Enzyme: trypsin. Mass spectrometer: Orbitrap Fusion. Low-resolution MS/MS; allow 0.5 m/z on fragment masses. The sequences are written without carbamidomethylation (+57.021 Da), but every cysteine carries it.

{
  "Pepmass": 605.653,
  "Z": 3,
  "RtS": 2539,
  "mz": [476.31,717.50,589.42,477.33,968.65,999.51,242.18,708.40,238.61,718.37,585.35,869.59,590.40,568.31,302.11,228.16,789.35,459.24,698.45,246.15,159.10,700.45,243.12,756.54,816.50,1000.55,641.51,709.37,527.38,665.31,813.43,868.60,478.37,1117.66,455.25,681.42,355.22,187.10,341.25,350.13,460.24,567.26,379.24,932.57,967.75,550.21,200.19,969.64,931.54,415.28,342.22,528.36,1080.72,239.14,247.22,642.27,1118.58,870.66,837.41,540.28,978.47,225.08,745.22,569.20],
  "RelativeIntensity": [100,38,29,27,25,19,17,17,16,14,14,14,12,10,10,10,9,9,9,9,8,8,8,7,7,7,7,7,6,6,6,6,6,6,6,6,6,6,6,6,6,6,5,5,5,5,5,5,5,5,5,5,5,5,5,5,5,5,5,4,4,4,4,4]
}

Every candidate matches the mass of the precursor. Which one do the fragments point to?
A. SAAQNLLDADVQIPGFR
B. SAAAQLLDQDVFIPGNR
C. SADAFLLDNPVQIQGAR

A, that is, SAAQNLLDADVQIPGFR.

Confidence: 0.99
Matched peaks: 476.31 = y(4), 717.50 = y(6), 589.42 = y(5), 477.33 = y(4) iso1, 999.51 = b(10), 238.61 = y(4)^2, 718.37 = y(6) iso1, 585.35 = b(6), 590.40 = y(5) iso1, 568.31 = b(6)-NH3, 459.24 = y(4)-NH3, 698.45 = b(7), 159.10 = b(2), 700.45 = y(6)-NH3, 816.50 = y(7), 1000.55 = b(10) iso1, 813.43 = b(8), 1117.66 = y(10), 455.25 = b(5)-NH3, 681.42 = b(7)-NH3, 379.24 = y(3), 931.54 = y(8), 1118.58 = y(10) iso1, 569.20 = b(6)-NH3 iso1